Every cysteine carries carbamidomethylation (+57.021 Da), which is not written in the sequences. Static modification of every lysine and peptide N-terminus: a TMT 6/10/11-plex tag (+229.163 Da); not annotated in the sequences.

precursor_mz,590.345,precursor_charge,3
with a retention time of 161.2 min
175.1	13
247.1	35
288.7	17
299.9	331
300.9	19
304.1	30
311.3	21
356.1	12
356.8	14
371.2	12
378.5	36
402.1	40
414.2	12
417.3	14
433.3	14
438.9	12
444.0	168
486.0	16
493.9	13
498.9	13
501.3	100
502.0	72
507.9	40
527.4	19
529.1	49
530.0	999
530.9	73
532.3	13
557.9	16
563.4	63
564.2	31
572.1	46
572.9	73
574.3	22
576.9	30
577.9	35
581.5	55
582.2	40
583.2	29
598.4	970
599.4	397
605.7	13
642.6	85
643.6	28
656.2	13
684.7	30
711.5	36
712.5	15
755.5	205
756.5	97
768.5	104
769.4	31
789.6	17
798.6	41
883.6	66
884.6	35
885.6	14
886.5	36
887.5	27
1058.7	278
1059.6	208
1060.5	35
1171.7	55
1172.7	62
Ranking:
  ALLDIMDGLPVNIR (confidence 0.50)
  AILDIMDGLPVNIR (confidence 0.50)
Observed mass: 1768.013 Da
Ions assigned (top candidate): b(8)++ 530.0 | y(5) 598.4 | y(5) 13C 599.4 | y(5)++ 299.9 | b(8) 1058.7 | b(8) 13C 1059.6 | b(5) 755.5 | b(6)++ 444.0 | y(7) 768.5 | y(4) or b(7)++ 501.3 | b(5) 13C 756.5 | b(4) 642.6 | y(8) 883.6 | b(9) 1171.7 | y(3) 402.1 | y(9)++ 507.9 | b(6) 886.5 | y(6) 711.5 | y(8) 13C 884.6 | y(7) 13C 769.4 | b(11)++ 684.7 | b(4) 13C 643.6 | y(6) 13C 712.5

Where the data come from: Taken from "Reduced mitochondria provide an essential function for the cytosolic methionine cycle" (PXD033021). The sample was obtained from Paratrimastix pyriformis. Sample details: material: cells; tmt channels: differential centrifugation subcellular fractions (LOPIT). Digestion: trypsin. The spectra come from Orbitrap Fusion, and fragmentation was by CID. Fragments were measured at unit resolution, so match them within 0.5 m/z.